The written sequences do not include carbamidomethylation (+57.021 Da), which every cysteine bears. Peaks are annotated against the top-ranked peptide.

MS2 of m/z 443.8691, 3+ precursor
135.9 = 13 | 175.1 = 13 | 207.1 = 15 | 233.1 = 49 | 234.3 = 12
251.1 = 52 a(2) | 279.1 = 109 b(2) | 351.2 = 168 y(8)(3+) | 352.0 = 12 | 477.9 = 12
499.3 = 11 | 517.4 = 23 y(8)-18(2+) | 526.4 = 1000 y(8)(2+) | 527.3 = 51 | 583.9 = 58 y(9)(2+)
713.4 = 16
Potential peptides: {"YDPNNEEHRR": "almost certain, 99%"}
Monoisotopic mass: 1328.5858 Da; Mass error: -0.2 ppm; Matched intensity: 87%; Bond coverage: 2 of 9; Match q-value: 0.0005; Organism: Trypanosoma cruzi; Observed mass: 1328.585 Da

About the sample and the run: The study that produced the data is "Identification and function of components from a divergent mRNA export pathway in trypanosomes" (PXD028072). Sample organism: Trypanosoma cruzi Dm28c. Conditions of this sample: strain: Dm28c; genotype: wild type. The proteins were cleaved with trypsin. MS used: LTQ Orbitrap XL ETD. MS2 resolution: low (0.5 m/z tolerance).